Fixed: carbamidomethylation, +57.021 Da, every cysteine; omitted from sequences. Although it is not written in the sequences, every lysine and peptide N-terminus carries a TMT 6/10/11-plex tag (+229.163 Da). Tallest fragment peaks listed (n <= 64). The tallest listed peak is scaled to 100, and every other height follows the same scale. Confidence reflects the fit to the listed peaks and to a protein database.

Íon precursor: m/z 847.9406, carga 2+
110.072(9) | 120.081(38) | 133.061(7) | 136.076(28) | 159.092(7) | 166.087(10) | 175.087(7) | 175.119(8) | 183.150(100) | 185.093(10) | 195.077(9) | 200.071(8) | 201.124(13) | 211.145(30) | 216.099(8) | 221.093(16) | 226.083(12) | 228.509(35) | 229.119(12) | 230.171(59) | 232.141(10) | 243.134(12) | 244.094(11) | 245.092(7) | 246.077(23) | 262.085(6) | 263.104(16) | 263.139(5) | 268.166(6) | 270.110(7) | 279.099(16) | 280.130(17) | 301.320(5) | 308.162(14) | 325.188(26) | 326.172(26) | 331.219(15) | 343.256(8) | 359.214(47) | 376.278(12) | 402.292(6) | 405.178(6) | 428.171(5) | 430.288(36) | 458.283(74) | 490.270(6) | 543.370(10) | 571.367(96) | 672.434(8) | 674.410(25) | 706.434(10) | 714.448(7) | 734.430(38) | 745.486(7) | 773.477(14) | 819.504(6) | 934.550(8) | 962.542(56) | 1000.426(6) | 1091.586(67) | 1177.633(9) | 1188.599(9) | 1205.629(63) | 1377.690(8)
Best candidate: EVLYDLENPINF
Certainty: confident
Modified residues: only the fixed ones
Formula: C76[13C]4H120N15[15N]O24
Calculated mass: 1693.8766 Da
Intensity explained: 74%
Bond coverage: 9 of 11
Source protein: Serine hydroxymethyltransferase, cytosolic (SHM2, P37291)
Location: 274-285
Organism: Saccharomyces cerevisiae
Cleavage: one end was not made by the enzyme
What each peak is: imm F (120.081) | imm Y (136.076) | y1 (166.087) | internal PI-CO (183.150) | internal DL-CO (201.124) | internal PI (211.145) | internal EN-CO (216.099) | internal EN-H2O (226.083) | internal DL (229.119) | tag ion (230.171) | internal LE (243.134) | internal EN (244.094) | y2-NH3 (263.104) | internal YD (279.099) | y2 (280.130) | internal NPI (325.188) | a1 (331.219) | b1 (359.214) | a2 (430.288) | b2 (458.283) | y4 (490.270) | a3 (543.370) | b3 (571.367) | a4 (706.434) | b4 (734.430) | a6 (934.550) | b6 (962.542) | b7 (1091.586) | a8 (1177.633) | b8-NH3 (1188.599) | b8 (1205.629)

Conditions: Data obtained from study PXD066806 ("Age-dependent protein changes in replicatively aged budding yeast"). Sample species: Saccharomyces cerevisiae. Sample conditions: strain: BY4743 (diploid); material: isolated nuclei. Digestion enzyme: trypsin. Acquired on Q Exactive.